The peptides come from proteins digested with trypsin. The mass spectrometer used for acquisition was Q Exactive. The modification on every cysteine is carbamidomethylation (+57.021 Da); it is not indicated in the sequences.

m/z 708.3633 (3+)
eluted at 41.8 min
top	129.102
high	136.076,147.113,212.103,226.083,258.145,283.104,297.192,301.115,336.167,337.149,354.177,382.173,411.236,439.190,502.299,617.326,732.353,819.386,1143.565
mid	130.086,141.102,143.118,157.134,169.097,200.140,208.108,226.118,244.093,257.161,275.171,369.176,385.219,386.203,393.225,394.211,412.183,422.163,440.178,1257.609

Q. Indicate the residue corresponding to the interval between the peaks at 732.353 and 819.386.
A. The distance between the peaks is 87.033, which fits the residue mass of serine (S), 87.032.

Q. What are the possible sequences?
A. ENGVGIPAKNPNLSDDVQQK (confident)

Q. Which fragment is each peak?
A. 129.10 y1-H2O; 226.08 b2-H2O; 411.24 internal PAKN; 1143.57 y10; 297.19 internal PAK; 283.10 b3-H2O; 819.39 y7; 301.12 b3; 502.30 y4; 617.33 y5; 258.15 y2-NH3; 732.35 y6; 147.11 y1; 439.19 b5-H2O; 382.17 b4-H2O; 212.10 internal NP; 386.20 y3-NH3; 275.17 y2; 169.10 internal PA; 244.09 b2; 257.16 y2-H2O; 200.14 internal AK; 130.09 y1-NH3; 385.22 y3-H2O; 440.18 b5-NH3; 1257.61 y11; 141.10 internal PA-CO

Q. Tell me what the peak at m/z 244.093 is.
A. m/z: 244.093 | Ion: b2 | Description: the first 2 residues (EN), charge 1+

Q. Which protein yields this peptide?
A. Membrane lipoprotein TmpC, putative (TDE_1950, Q73LB5), residues 314 to 333.

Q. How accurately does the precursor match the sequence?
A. The m/z calculates to 708.3624, so the error is +1.2 ppm.